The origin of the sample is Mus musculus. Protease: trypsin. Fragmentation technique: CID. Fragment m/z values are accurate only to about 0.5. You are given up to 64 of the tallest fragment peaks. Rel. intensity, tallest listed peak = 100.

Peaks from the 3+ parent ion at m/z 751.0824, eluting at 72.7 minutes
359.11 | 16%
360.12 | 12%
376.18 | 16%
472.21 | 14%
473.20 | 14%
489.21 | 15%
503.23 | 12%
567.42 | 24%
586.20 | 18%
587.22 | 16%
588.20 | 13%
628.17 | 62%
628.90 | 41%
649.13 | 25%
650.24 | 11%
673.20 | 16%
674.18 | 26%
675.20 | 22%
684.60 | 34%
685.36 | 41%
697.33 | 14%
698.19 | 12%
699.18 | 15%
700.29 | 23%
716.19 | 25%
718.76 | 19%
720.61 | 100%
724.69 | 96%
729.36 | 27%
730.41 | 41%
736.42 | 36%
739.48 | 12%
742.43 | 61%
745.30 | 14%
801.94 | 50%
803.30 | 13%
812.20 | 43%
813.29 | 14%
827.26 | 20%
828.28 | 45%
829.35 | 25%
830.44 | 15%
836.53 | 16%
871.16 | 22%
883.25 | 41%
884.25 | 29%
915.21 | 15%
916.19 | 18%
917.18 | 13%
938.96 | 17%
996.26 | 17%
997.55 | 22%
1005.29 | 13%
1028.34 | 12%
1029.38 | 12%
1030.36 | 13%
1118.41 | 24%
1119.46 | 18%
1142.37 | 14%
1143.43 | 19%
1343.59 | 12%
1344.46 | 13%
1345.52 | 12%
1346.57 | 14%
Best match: [TMT6plex]-YGAQLNELHLAYC[Carbamidomethyl]LK[TMT6plex] (firm, 99%)
Elemental formula: C97[13C]8H165N23[15N]2O27S
Precursor error: +0.8 ppm
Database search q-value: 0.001
Source protein: Ankyrin repeat and SOCS box protein 3 (Asb3, Q9WV72)
Taxon: Mus musculus
Measured neutral mass: 2250.225 Da
Order not shown by the fragments: Y1-E7, Y12-C13
Explained peaks: y1 +K[TMT6plex] at 376.18, y2 +L at 489.21, y4 +YC[Carbamidomethyl] at 812.20, y5 +A at 883.25, y6 +L at 996.26, y7++ +H at 567.42, b7 at 1005.29, b7++ at 503.23, b8 +L at 1118.41, b9++ +H at 628.17, b10++ +L at 685.36, b11++ +A at 720.61, b4 or y3 at 649.13, y11++ or b12++ at 801.94, y4 iso1 at 813.29, y5 iso1 at 884.25, b8 iso1 at 1119.46